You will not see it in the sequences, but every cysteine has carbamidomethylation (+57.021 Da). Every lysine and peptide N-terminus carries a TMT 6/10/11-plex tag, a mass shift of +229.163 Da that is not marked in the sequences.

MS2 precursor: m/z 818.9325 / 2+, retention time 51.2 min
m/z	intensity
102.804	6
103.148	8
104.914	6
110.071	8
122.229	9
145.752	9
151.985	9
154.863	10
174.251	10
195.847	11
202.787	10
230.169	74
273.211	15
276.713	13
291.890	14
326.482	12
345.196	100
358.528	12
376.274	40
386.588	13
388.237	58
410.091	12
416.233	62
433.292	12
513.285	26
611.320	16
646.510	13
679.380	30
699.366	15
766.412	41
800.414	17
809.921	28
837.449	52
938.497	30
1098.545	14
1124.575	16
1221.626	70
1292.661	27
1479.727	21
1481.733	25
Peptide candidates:
1. DAPWTASSSEK (almost certain, 99%)
Monoisotopic mass: 1635.8510 Da
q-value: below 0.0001
Protein match: Vigilin (HDLBP, A0ABI7XHM9)
Position in protein: 1230-1240
Identified fragments: 230.169 cleaved tag, 345.196 b1, 376.274 y1, 388.237 a2, 416.233 b2, 513.285 b3, 611.320 y9 2+, 679.380 y4, 699.366 b4, 766.412 y5, 800.414 b5, 809.921 prec-H2O 2+, 837.449 y6, 938.497 y7, 1124.575 y8, 1221.626 y9, 1292.661 y10

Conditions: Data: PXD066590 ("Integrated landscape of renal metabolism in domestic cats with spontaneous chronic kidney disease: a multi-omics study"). The sample was prepared from Felis catus. Recorded for this sample: material: kidney cortex. The peptides result from digestion with trypsin. MS/MS acquired on Orbitrap Fusion Lumos.